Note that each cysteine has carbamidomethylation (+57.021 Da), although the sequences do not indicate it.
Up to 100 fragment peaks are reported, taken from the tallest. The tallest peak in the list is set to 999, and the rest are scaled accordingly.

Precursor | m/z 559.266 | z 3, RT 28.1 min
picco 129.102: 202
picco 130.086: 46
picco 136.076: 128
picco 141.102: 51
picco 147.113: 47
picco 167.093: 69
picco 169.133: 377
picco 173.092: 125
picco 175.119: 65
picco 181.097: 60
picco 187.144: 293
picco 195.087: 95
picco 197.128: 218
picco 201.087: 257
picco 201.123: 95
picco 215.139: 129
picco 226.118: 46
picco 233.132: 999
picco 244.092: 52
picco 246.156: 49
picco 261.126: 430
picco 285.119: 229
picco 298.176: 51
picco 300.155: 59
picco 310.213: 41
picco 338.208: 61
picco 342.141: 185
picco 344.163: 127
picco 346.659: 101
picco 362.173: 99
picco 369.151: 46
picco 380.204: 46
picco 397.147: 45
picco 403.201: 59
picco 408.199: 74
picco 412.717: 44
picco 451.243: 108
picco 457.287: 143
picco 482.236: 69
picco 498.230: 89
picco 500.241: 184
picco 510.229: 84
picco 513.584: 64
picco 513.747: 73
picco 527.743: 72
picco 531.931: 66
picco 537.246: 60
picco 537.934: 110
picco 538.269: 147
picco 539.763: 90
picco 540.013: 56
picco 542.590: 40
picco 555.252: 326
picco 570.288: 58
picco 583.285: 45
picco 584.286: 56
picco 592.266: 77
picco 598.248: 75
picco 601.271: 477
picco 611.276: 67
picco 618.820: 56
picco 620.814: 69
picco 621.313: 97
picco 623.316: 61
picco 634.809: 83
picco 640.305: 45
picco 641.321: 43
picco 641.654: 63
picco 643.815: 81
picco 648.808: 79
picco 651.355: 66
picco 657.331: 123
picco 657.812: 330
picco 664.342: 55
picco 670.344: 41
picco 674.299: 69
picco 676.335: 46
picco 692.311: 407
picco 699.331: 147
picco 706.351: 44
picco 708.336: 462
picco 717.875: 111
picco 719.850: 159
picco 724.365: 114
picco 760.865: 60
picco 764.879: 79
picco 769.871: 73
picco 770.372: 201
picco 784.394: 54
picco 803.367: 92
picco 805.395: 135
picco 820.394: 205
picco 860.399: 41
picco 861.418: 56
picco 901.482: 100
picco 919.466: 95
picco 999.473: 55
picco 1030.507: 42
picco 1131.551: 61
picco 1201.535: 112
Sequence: M(ox)LTLSDGHLHGGVGHE
Match confidence: almost certain
PTMs: oxidation on M1; Elemental formula: C70H110N22O24S; Calculated mass: 1674.7784 Da; Explained intensity: 54%; Cleavages seen: 10 of 15; Protein: Cell division ATP-binding protein FtsE (ftsE, P0A9R9); Protein's organism: Escherichia coli; Observed mass: 1674.776 Da
Peak assignments:
* 285.119 = y2
* 342.141 = y3
* 498.230 = y5
* 555.252 = y6
* 692.311 = y7
* 346.659 = y7^2
* 805.395 = y8
* 403.201 = y8^2
* 999.473 = y10
* 500.241 = y10^2
* 1201.535 = y12
* 601.271 = y12^2
* 657.812 = y13^2
* 708.336 = y14^2
* 261.126 = b2
* 362.173 = b3
* 537.246 = y6-H2O
* 674.299 = y7-H2O
* 592.266 = y12-H2O^2
* 648.808 = y13-H2O^2
* 699.331 = y14-H2O^2
* 197.128 = b2-CH4SO
* 298.176 = b3-CH4SO
* 344.163 = b3-H2O
* 670.344 = b7-CH4SO
* 233.132 = a2
* 537.934 = p-CH4SO^3
* 167.093 = GH-CO internal
* 187.144 = LT-CO internal
* 195.087 = GH internal
* 201.123 = LS internal
* 215.139 = LT internal
* 397.147 = SDGH internal
* 538.269 = p-CH4SO^3 iso1

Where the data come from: The biological material was derived from Escherichia coli. Sample conditions: run type: fraction series; strain: K12; material: cells; treatment: photo-leucine labelling and in-cell UV crosslinking; dose: 0.75 mM photo-leucine; time: 22 h growth; medium: M9 minimal medium with 0.2% glucose; extract: membrane fraction, crosslinked peptides enriched by SCX and SEC; fraction: SCX20_SEC10. The proteins had been digested by trypsin. Data were collected on Orbitrap Fusion Lumos.